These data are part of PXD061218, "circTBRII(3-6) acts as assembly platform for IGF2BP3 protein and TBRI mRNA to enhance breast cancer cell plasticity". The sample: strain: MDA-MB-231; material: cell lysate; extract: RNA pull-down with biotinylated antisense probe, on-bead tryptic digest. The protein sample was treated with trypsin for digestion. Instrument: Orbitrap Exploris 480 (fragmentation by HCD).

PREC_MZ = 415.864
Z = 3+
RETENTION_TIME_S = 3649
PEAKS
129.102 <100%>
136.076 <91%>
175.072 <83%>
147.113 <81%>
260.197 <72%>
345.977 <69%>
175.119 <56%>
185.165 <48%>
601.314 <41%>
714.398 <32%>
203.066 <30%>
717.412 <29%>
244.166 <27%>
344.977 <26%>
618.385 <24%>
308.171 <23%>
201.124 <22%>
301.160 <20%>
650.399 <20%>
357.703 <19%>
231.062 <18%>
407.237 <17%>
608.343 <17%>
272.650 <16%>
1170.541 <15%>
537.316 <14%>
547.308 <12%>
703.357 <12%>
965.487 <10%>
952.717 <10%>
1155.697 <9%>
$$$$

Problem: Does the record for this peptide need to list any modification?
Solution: Yes, report oxidation on M10.

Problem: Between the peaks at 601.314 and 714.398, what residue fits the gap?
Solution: A difference of 113.084 is observed; it matches leucine or isoleucine (L/I), residue mass 113.084.

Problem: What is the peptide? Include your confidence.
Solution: DSDDVLGHIM(ox)K
Confidence in the match: 0.99

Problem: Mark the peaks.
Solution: 129.102: y1-H2O+ | 147.113: y1+ | 175.072: a2+ | 203.066: b2+ | 272.650: y4++ | 301.160: y5++ | 308.171: int(LGH) | 357.703: y6++ | 407.237: y3+ | 537.316: y5-CH4SO+ | 601.314: y5+ | 650.399: y6-CH4SO+ | 714.398: y6+

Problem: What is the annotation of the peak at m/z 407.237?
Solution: mz=407.237; ion=y3+; description=the last 3 residues (IMK), charge 1+

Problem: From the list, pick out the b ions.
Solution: b2.